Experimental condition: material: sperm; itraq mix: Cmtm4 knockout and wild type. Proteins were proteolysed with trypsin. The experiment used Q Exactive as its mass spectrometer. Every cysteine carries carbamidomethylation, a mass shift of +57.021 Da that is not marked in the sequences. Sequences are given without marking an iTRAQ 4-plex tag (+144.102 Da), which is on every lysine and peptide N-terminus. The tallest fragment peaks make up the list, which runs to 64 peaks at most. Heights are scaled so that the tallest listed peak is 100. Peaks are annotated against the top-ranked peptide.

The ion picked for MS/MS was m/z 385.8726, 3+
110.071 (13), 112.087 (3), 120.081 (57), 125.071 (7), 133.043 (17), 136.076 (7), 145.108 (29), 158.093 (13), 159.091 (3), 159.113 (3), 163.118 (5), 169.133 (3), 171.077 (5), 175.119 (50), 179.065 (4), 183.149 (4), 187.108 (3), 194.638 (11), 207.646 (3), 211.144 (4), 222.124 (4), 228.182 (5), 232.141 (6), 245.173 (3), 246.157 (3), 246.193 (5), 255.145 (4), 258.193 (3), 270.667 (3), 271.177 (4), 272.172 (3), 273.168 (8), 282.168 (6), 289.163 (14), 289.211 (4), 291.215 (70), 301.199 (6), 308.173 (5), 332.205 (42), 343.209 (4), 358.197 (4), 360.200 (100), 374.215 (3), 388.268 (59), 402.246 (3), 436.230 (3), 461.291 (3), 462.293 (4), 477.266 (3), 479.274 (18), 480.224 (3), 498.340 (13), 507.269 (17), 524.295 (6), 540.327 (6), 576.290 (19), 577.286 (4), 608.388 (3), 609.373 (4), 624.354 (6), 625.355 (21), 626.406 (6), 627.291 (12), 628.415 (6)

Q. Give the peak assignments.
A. 120.081 -> immonium F | 133.043 -> immonium C(cam) | 145.108 -> tag ion | 194.638 -> y2++ | 232.141 -> b1+ | 289.163 -> b2+ | 291.215 -> y1+ | 332.205 -> a3+ | 360.200 -> b3+ | 388.268 -> y2+ | 479.274 -> a4+ | 507.269 -> b4+

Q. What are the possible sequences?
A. SGAFCTPK
Probability correct: 0.95

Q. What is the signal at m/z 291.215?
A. m/z 291.215 represents y1+, namely the last residue (K), charge 1+.

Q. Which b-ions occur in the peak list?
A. b1, b2, b3 and b4.

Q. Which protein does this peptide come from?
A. Colipase-like protein 2 (Clpsl2, Q3UW21), residues 54 to 61.

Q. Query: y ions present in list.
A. y1 and y2.